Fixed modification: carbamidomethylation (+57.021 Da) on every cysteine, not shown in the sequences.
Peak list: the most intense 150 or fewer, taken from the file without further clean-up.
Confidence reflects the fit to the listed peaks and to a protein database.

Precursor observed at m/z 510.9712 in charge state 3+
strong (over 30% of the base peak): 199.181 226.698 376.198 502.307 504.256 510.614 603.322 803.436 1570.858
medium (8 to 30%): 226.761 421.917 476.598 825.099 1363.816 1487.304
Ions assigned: 376.20 [y3]; 504.26 [y4]; 603.32 [y5]; 803.44 [y7]; 502.31 [b4]; 199.18 [a2]
Likeliest peptide: LIQFLISLVQSNR (confidence 90%)
Theoretical neutral mass: 1529.8930 Da
Error: -0.8 ppm
Cleavages seen: 5 of 12
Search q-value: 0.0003
Protein match: Heat shock factor protein 1 (HSF1, Q00613)
Location: 189-201
Precursor neutral mass: 1529.892 Da
Stretches of unproven order: L1-F4, S7-L8, S11-R13

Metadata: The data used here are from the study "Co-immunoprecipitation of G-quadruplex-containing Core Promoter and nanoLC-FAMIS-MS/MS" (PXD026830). The specimen is from Homo sapiens. Sample conditions: strain: HEK293T; material: nuclear extract; extract: pull-down with biotinylated G4-containing core promoter DNA; treatment: TMPyP4; dose: 20 µM. Peptides were produced with trypsin as the protease. Acquired on Orbitrap Exploris 480 with HCD.